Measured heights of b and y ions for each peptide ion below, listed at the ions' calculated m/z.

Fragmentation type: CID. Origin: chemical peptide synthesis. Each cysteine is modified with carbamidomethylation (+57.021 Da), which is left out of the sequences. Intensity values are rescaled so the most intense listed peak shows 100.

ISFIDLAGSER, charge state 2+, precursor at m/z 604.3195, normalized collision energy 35
175.119   0.94 (y1)
201.123   5.67 (b2)
260.130   0.14 (y5++)
304.162   4.45 (y2)
348.192   12.88 (b3)
374.185   0.57 (y7++)
391.194   15.32 (y3)
448.215   100.00 (y4)
461.276   16.28 (b4)
504.261   40.99 (y9++)
519.252   56.79 (y5)
547.777   2.44 (y10++)
576.303   20.36 (b5)
632.336   31.08 (y6)
689.387   20.50 (b6)
747.363   98.58 (y7)
760.424   44.78 (b7)
817.445   8.78 (b8)
860.447   39.89 (y8)
904.477   1.99 (b9)
1007.516   42.41 (y9)
1033.520   2.25 (b10)
1094.548   12.09 (y10)

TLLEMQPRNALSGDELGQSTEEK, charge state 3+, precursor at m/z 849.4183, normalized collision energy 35
276.155   2.69 (y2)
297.142   0.17 (y5++)
328.223   3.67 (b3)
361.172   0.65 (y6++)
405.198   4.18 (y3)
446.225   1.42 (y8++)
457.266   6.09 (b4)
485.263   1.18 (b8++)
506.246   11.43 (y4)
542.284   2.12 (b9++)
568.259   4.13 (y10++)
577.803   10.83 (b10++)
588.306   6.06 (b5)
593.278   21.96 (y5)
596.770   1.52 (y11++)
634.345   12.94 (b11++)
640.286   7.06 (y12++)
677.861   15.65 (b12++)
696.828   4.85 (y13++)
706.372   3.69 (b13++)
716.365   17.60 (b6)
721.336   16.37 (y6)
732.347   3.12 (y14++)
763.885   10.64 (b14++)
778.358   100.00 (y7)
789.368   1.57 (y15++)
813.417   9.30 (b7)
828.406   56.69 (b15++)
867.419   3.88 (y16++)
884.949   48.56 (b16++)
891.442   22.46 (y8)
913.459   13.87 (b17++)
915.945   64.75 (y17++)
969.519   4.43 (b8)
977.489   27.12 (b18++)
979.974   20.84 (y18++)
1020.484   15.62 (y9)
1021.005   15.62 (b19++)
1045.495   28.37 (y19++)
1071.528   10.42 (b20++)
1083.562   1.83 (b9)
1110.016   36.11 (y20++)
1135.511   12.92 (y10)
1136.050   12.92 (b21++)
1154.599   5.40 (b10)
1166.558   67.33 (y21++)
1192.533   15.59 (y11)
1200.571   9.78 (b22++)
1267.683   8.68 (b11)
1279.565   20.97 (y12)
1354.715   2.49 (b12)
1392.649   1.86 (y13)
1411.736   1.13 (b13)
1463.686   0.27 (y14)
1526.763   0.78 (b14)
1577.729   0.20 (y15)
1655.806   0.65 (b15)
1768.890   0.43 (b16)
1825.911   0.10 (b17)

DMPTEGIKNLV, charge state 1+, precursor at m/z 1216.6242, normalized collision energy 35
344.127   0.04 (b3)
345.213   0.30 (y3)
445.175   0.31 (b4)
473.308   15.95 (y4)
574.218   0.83 (b5)
586.392   2.87 (y5)
631.239   4.81 (b6)
643.414   14.49 (y6)
744.323   26.51 (b7)
772.456   5.71 (y7)
872.418   19.87 (b8)
873.504   27.51 (y8)
970.557   67.29 (y9)
986.461   28.98 (b9)
1099.545   100.00 (b10)
1101.597   84.91 (y10)

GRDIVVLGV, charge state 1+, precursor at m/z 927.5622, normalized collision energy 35
288.192   0.98 (y3)
329.157   35.50 (b3)
387.260   3.34 (y4)
442.241   15.54 (b4)
486.329   2.32 (y5)
541.309   32.37 (b5)
599.413   2.61 (y6)
640.378   59.81 (b6)
753.462   79.44 (b7)
810.483   100.00 (b8)
870.541   6.75 (y8)

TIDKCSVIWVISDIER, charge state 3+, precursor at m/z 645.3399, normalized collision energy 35
215.139   1.55 (b2)
304.162   5.41 (y2)
310.156   0.51 (y5++)
330.166   1.58 (b3)
353.165   0.51 (b6++)
366.698   1.57 (y6++)
402.700   2.09 (b7++)
416.232   2.81 (y7++)
417.246   7.59 (y3)
458.261   7.12 (b4)
459.242   7.70 (b8++)
509.272   21.11 (y8++)
532.273   31.35 (y4)
552.281   36.40 (b9++)
565.814   7.42 (y9++)
601.816   100.00 (b10++)
615.348   2.37 (y10++)
618.292   6.48 (b5)
619.305   61.13 (y5)
658.358   21.04 (b11++)
658.864   21.04 (y11++)
701.874   17.99 (b12++)
705.324   3.13 (b6)
732.389   69.78 (y6)
738.879   1.35 (y12++)
759.387   12.16 (b13++)
802.927   4.91 (y13++)
804.392   11.99 (b7)
815.929   6.98 (b14++)
831.457   22.83 (y7)
860.440   10.74 (y14++)
880.450   27.64 (b15++)
917.476   18.68 (b8)
1017.536   9.66 (y8)
1103.555   6.40 (b9)
1130.620   0.59 (y9)
1202.624   4.01 (b10)
1229.689   0.07 (y10)
1315.708   0.15 (b11)
1316.721   0.06 (y11)

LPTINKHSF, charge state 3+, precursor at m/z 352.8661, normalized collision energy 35
166.086   3.34 (y1)
211.144   1.96 (b2)
253.118   1.74 (y2)
259.640   0.13 (y4++)
312.192   0.35 (b3)
334.211   0.92 (b6++)
373.203   0.18 (y6++)
390.177   3.20 (y3)
402.740   0.65 (b7++)
423.727   11.96 (y7++)
425.276   0.28 (b4)
446.256   5.84 (b8++)
472.253   100.00 (y8++)
518.272   0.56 (y4)
539.319   0.84 (b5)
632.315   0.73 (y5)
667.414   0.08 (b6)
745.399   0.46 (y6)
804.473   0.04 (b7)

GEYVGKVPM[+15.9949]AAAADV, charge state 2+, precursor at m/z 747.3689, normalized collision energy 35
233.113   3.10 (y2)
304.150   5.51 (y3)
350.135   15.44 (b3)
367.198   0.32 (b7++)
375.187   10.77 (y4)
446.225   4.87 (y5)
449.203   17.69 (b4)
489.242   1.31 (b9++)
506.225   6.32 (b5)
517.262   5.43 (y6)
523.271   0.79 (y11++)
524.760   0.87 (b10++)
560.279   12.99 (b11++)
572.805   11.89 (y12++)
595.797   68.75 (b12++)
631.316   92.19 (b13++)
634.320   20.48 (b6)
654.337   18.98 (y13++)
664.297   1.71 (y7)
688.829   99.51 (b14++)
733.388   87.26 (b7)
761.350   100.00 (y8)
830.441   2.11 (b8)
860.418   22.00 (y9)
977.476   15.95 (b9)
988.513   8.36 (y10)
1045.535   50.05 (y11)
1048.513   14.73 (b10)
1119.550   37.87 (b11)
1144.603   7.82 (y12)
1190.587   29.30 (b12)
1261.625   6.05 (b13)
1307.666   0.30 (y13)
1376.651   0.84 (b14)

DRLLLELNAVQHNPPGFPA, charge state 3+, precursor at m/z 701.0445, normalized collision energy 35
272.135   0.11 (b2)
306.197   0.04 (b5++)
334.176   1.45 (y3)
370.719   0.23 (b6++)
385.219   0.18 (b3)
391.198   0.21 (y4)
427.261   0.19 (b7++)
482.735   0.38 (y9++)
484.282   0.49 (b8++)
488.250   3.73 (y5)
498.303   0.50 (b4)
519.801   2.87 (b9++)
532.270   0.66 (y10++)
569.335   1.82 (b10++)
585.303   8.33 (y6)
611.388   1.42 (b5)
633.364   2.13 (b11++)
681.352   0.96 (y13++)
740.430   0.49 (b6)
758.915   25.02 (b13++)
802.415   0.50 (y15++)
807.442   6.13 (b14++)
836.405   1.80 (y8)
853.514   1.26 (b7)
855.968   0.83 (b15++)
884.479   14.26 (b16++)
915.499   0.52 (y17++)
958.013   100.00 (b17++)
964.464   2.28 (y9)
967.557   0.35 (b8)
993.550   0.19 (y18++)
1006.539   0.96 (b18++)
1038.594   0.96 (b9)
1063.532   0.53 (y10)
1134.569   0.15 (y11)
1137.663   0.47 (b10)
1248.612   0.04 (y12)
1265.721   0.29 (b11)
1402.780   0.04 (b12)
1490.739   0.01 (y14)
1516.823   0.16 (b13)

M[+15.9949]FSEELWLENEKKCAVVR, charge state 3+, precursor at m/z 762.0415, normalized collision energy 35
274.187   1.20 (y2)
295.111   26.27 (b2)
302.665   0.10 (y5++)
373.256   2.31 (y3)
382.143   7.06 (b3)
430.760   7.42 (y7++)
444.293   3.31 (y4)
511.186   3.20 (b4)
552.303   18.44 (y9++)
604.324   16.82 (y5)
616.824   19.73 (y10++)
640.228   5.39 (b5)
673.366   40.65 (y11++)
732.419   12.48 (y6)
753.312   22.41 (b6)
766.406   7.62 (y12++)
776.853   0.48 (b12++)
822.948   51.42 (y13++)
840.901   0.79 (b13++)
860.513   6.14 (y7)
887.469   50.83 (y14++)
920.916   1.02 (b14++)
939.392   5.81 (b7)
951.991   100.00 (y15++)
956.434   1.35 (b15++)
989.556   2.89 (y8)
1005.969   0.94 (b16++)
1052.476   3.56 (b8)
1055.503   2.68 (b17++)
1069.041   36.25 (y17++)
1103.599   3.14 (y9)
1181.518   2.24 (b9)
1232.642   3.08 (y10)
1295.561   0.71 (b10)
1345.726   0.86 (y11)
1424.604   1.52 (b11)
1531.805   0.21 (y12)
1552.699   0.16 (b12)
1680.794   0.05 (b13)

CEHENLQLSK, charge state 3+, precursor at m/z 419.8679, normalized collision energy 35
147.113   9.06 (y1)
174.118   0.74 (y3++)
214.073   2.97 (b3++)
234.145   22.35 (y2)
238.147   3.48 (y4++)
278.595   9.45 (b4++)
290.081   2.86 (b2)
294.689   14.56 (y5++)
335.616   41.31 (b5++)
347.229   100.00 (y3)
392.158   41.11 (b6++)
416.232   0.37 (y7++)
427.139   13.44 (b3)
456.187   39.09 (b7++)
475.287   69.38 (y4)
484.762   16.93 (y8++)
512.729   9.46 (b8++)
549.283   4.50 (y9++)
556.182   9.81 (b4)
556.245   9.81 (b9++)
588.372   17.76 (y5)
670.225   31.93 (b5)
702.414   8.18 (y6)
783.309   16.27 (b6)
831.457   1.01 (y7)
911.368   5.23 (b7)